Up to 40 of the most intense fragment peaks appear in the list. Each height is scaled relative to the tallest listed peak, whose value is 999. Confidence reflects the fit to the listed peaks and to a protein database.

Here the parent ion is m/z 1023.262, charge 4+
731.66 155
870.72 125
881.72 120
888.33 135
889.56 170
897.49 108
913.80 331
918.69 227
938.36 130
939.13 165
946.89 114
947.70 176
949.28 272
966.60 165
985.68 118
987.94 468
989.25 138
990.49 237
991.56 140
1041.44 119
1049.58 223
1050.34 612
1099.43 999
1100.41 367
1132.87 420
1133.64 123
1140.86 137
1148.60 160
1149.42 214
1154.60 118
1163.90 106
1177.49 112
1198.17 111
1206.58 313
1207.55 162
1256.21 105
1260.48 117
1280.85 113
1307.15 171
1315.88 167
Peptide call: TIVM[Oxidation]GVNHTEYQASMDVVSNASC[Carbamidomethyl]TTNC[Carbamidomethyl]LAPLVHVLLK as its M+1 isotope (confidence 0.50) / TIVM[Oxidation]GVNHTEYQASMDVVSN[Deamidated]ASC[Carbamidomethyl]TTNC[Carbamidomethyl]LAPLVHVLLK (confidence 0.15) / TIVM[Oxidation]GVNHTEYQASMDVVSNASC[Carbamidomethyl]TTN[Deamidated]C[Carbamidomethyl]LAPLVHVLLK (confidence 0.15) / something else (confidence 0.20)
Ions assigned for the first candidate:
731.66 155 unassigned
870.72 125 unassigned
881.72 120 unassigned
888.33 135 unassigned
889.56 170 unassigned
897.49 108 b16^2+
913.80 331 y16^2+
918.69 227 y8
938.36 130 unassigned
939.13 165 unassigned
946.89 114 unassigned
947.70 176 unassigned
949.28 272 y17^2+
966.60 165 unassigned
985.68 118 unassigned
987.94 468 unassigned
989.25 138 unassigned
990.49 237 unassigned
991.56 140 unassigned
1041.44 119 unassigned
1049.58 223 y19^2+
1050.34 612 unassigned
1099.43 999 y20^2+
1100.41 367 unassigned
1132.87 420 b21^2+
1133.64 123 unassigned
1140.86 137 unassigned
1148.60 160 y21^2+
1149.42 214 unassigned
1154.60 118 unassigned
1163.90 106 unassigned
1177.49 112 unassigned
1198.17 111 unassigned
1206.58 313 y22^2+
1207.55 162 unassigned
1256.21 105 b23^2+
1260.48 117 unassigned
1280.85 113 unassigned
1307.15 171 unassigned
1315.88 167 unassigned

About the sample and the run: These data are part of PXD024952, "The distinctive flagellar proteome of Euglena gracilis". The sample is from Euglena gracilis. Sample details: strain: Z1; medium: Hutner's medium; material: flagellar fraction. Proteolytic enzyme: trypsin. Fragmentation was carried out by CID, with LTQ Orbitrap Velos as the instrument. Fragments were measured at unit resolution, so match them within 0.5 m/z.